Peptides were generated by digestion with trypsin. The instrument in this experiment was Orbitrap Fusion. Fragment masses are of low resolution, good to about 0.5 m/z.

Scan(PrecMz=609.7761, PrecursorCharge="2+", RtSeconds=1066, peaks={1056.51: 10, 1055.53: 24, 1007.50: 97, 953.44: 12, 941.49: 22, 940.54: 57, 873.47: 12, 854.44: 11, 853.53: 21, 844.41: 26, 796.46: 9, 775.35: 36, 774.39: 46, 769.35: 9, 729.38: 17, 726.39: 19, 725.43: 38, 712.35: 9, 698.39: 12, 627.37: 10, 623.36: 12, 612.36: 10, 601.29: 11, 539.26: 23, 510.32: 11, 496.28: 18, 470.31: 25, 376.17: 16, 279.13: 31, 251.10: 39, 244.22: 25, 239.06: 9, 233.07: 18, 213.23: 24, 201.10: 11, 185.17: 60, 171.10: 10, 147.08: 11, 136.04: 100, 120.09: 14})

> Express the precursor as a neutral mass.
From (m/z − 1.00728) × 2 we get 1217.538 Da.

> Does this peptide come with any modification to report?
No reportable modification.

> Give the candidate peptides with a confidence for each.
YDSGAWYSAAK 99%

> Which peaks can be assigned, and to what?
940.54 (y_9+); 251.10 (a_2+); 725.43 (y_6+); 279.13 (b_2+); 1055.53 (y_10+); 539.26 (y_5+); 941.49 (y_9+ isotope); 853.53 (y_8+); 726.39 (y_6+ isotope); 376.17 (y_4+); 854.44 (y_8+ isotope); 201.10 (y_2-NH3+); 147.08 (y_1+); 1056.51 (y_10+ isotope); 796.46 (y_7+)

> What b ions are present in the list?
b2.

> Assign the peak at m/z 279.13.
The peak at m/z 279.13 is assigned to b_2+, which represents the first 2 residues (YD), charge 1+.

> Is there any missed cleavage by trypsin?
No missed sites.

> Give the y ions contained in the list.
y1, y4, y5, y6, y7, y8, y9 and y10.